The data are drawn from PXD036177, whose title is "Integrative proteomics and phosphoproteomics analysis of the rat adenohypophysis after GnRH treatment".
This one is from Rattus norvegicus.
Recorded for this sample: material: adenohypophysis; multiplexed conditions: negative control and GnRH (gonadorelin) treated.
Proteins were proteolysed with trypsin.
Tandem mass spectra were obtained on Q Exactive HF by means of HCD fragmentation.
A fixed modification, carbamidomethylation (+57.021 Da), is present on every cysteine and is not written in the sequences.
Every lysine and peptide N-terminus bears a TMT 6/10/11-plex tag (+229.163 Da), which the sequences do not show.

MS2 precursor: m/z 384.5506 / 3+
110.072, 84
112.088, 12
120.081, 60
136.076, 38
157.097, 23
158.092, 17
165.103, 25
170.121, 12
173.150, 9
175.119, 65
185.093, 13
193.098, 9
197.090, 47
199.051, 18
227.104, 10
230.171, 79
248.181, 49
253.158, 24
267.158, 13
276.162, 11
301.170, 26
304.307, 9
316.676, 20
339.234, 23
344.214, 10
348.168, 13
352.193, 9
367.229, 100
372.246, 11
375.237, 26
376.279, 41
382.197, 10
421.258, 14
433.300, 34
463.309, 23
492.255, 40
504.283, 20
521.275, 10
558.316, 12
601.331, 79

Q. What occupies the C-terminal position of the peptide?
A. Arginine, i.e. R.

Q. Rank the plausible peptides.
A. HPSPELSR, 95%

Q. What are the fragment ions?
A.
m/z 175.119: y1
m/z 375.237: y3
m/z 504.283: y4
m/z 601.331: y5
m/z 301.170: y5(2+)
m/z 367.229: b1
m/z 276.162: b3(2+)
m/z 158.092: y1-NH3
m/z 267.158: b3-H2O(2+)
m/z 339.234: a1
m/z 157.097: int. PS-CO
m/z 185.093: int. PS
m/z 227.104: int. PE
m/z 110.072: imm H
m/z 112.088: imm R-NH3
m/z 230.171: intact tag